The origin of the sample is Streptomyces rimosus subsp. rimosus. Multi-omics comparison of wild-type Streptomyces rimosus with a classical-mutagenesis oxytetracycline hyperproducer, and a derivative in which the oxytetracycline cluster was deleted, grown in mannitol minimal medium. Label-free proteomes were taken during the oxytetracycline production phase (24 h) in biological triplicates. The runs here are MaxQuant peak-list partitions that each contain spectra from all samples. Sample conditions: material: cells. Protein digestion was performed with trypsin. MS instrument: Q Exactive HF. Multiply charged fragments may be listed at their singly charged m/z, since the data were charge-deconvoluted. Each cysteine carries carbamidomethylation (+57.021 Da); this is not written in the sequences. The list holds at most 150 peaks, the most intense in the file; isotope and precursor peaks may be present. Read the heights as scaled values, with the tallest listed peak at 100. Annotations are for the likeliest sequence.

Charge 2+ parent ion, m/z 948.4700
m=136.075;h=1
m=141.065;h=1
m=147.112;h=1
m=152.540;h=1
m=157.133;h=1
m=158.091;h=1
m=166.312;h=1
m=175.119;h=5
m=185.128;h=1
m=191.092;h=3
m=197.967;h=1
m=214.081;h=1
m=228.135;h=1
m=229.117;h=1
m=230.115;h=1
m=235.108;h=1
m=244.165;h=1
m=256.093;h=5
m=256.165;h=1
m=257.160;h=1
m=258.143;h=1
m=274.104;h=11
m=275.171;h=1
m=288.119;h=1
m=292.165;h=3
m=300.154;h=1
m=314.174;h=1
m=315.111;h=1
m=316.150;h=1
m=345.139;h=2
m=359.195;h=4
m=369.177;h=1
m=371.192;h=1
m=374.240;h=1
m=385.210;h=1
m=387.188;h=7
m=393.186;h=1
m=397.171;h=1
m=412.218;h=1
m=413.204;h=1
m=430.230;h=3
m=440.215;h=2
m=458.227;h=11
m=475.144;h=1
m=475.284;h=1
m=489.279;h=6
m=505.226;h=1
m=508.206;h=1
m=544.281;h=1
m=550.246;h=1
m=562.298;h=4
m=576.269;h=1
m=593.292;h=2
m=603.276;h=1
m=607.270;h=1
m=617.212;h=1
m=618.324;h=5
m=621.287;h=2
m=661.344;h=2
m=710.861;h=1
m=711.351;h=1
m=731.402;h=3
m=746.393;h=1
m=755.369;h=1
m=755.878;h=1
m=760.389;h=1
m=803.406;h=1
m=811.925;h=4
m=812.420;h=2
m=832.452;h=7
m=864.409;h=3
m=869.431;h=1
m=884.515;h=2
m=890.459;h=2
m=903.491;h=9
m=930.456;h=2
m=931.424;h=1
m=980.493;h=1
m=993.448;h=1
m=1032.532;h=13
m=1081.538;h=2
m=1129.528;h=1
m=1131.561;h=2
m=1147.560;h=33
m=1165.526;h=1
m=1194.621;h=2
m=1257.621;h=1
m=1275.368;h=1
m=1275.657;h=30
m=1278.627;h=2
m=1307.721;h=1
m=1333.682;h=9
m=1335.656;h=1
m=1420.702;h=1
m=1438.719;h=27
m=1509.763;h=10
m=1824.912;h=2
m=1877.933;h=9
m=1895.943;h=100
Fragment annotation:
175.119,y1
489.279,y4
618.324,y5
731.402,y6
832.452,y7
903.491,y8
1032.532,y9
1147.560,y10
1275.657,y11
1438.719,y12
1509.763,y13
811.925,y14 2+
869.431,y15 2+
1824.912,y16
274.104,b3
387.188,b4
458.227,b5
621.287,b6
864.409,b8
993.448,b9
1165.526,b11
1278.627,b12
158.091,y1-NH3
257.160,y2-NH3
1420.702,y12-H2O
710.861,y12-H2O 2+
711.351,y12-NH3 2+
803.406,y14-NH3 2+
141.065,b2-H2O
256.093,b3-H2O
369.177,b4-H2O
440.215,b5-H2O
603.276,b6-H2O
359.195,a4
430.230,a5
593.292,a6
1895.943,prec
157.133,internal LA-CO
185.128,internal LA
228.135,internal QV
229.117,internal DL
235.108,internal AY
292.165,internal YK
300.154,internal DLA
316.150,internal SDL
345.139,internal ESQ
136.075,immonium Y
812.420,y14 2+ 13C
Peptide: ASDLAYKDEATIESQVR [0.99]
Modifications: none; Theoretical neutral mass: 1894.9272 Da; Mass error: -0.9 ppm; Backbone bonds with an ion: 14 of 16; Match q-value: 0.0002; Measured neutral mass: 1894.925 Da; Stretches of unproven order: S14-V16